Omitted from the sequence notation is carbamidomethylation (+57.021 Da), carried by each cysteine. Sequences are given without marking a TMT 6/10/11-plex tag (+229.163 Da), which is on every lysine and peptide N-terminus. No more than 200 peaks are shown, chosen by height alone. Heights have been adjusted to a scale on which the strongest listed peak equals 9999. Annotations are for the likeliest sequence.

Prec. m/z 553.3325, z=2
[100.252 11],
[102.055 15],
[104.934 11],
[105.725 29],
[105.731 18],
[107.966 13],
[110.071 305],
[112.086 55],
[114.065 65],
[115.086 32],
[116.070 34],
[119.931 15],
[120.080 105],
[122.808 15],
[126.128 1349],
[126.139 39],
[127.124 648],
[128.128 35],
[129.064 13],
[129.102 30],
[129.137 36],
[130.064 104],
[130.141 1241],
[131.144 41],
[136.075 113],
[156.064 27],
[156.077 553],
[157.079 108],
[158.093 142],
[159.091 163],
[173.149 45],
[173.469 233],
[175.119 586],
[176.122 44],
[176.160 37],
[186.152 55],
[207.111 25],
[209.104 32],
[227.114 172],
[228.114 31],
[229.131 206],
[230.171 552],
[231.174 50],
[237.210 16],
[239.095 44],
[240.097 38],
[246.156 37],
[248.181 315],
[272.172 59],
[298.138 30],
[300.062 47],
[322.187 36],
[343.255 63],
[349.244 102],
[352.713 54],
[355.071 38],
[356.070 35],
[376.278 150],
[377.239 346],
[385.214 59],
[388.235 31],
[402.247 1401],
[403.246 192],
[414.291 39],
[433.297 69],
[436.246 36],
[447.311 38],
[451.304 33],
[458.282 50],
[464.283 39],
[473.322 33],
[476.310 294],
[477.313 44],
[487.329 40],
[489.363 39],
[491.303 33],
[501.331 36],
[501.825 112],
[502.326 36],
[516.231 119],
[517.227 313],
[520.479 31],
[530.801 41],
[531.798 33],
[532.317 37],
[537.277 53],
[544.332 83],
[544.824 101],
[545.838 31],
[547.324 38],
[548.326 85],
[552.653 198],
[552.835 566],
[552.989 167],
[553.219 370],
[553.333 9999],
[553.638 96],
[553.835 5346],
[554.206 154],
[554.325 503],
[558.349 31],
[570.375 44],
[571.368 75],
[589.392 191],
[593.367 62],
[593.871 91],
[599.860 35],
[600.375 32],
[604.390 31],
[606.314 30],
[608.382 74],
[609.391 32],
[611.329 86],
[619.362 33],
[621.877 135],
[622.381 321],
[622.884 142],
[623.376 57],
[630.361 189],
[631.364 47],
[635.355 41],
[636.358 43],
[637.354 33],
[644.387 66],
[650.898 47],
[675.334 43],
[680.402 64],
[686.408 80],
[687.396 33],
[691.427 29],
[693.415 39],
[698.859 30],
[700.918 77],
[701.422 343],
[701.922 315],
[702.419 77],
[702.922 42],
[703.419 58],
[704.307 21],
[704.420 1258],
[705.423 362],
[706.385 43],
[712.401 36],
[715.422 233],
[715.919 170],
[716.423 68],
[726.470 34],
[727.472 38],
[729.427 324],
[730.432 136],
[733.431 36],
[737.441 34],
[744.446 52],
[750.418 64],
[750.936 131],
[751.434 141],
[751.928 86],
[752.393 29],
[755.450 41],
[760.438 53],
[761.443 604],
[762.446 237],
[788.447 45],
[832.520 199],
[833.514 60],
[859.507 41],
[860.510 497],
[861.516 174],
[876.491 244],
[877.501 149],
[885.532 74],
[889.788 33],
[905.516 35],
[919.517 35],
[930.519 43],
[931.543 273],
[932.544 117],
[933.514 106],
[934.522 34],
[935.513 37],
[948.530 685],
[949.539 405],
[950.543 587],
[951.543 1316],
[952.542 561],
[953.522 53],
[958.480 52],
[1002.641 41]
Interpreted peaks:
175.119  y1
246.156  y2
402.247  y4
630.361  y6
729.427  y7
377.239  b1
476.310  b2
589.392  b3
704.420  b4
761.443  b5
860.510  b6
931.543  b7
158.093  y1-NH3
229.131  y2-NH3
712.401  y7-NH3
686.408  b4-H2O
349.244  a1
832.520  a6
544.332  precursor-H2O 2+
544.824  precursor-NH3 2+
553.333  precursor 2+
112.086  imm. R-NH3
120.080  imm. F
230.171  whole tag
126.128  tag reporter
127.124  tag reporter
128.128  tag reporter
129.137  tag reporter
130.141  tag reporter
131.144  tag reporter
176.122  y1 13C
231.174  whole tag 13C
403.246  y4 13C
477.313  b2 13C
553.835  precursor 2+ 13C
631.364  y6 13C
705.423  b4 13C
730.432  y7 13C
762.446  b5 13C
861.516  b6 13C
932.544  b7 13C
Potential peptides:
1. FVLDGVAR (99%)
Modified residues: only the fixed ones
Molecular formula: C48[13C]4H85N12[15N]O13
Calculated mass: 1104.6494 Da
Share of listed intensity explained: 64%
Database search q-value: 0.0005
Protein: 3-phosphoshikimate 1-carboxyvinyltransferase (CHLRE_03g181300v5, A8JH48)
Taxon: Chlamydomonas reinhardtii
Order taken from the database: none

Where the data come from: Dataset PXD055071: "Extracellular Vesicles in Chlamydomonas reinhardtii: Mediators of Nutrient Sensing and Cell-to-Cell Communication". The sample was prepared from Chlamydomonas reinhardtii. Recorded for this sample: material: extracellular vesicles from culture medium. The protein sample was treated with trypsin for digestion. The instrument was Orbitrap Fusion, and the fragmentation method was HCD.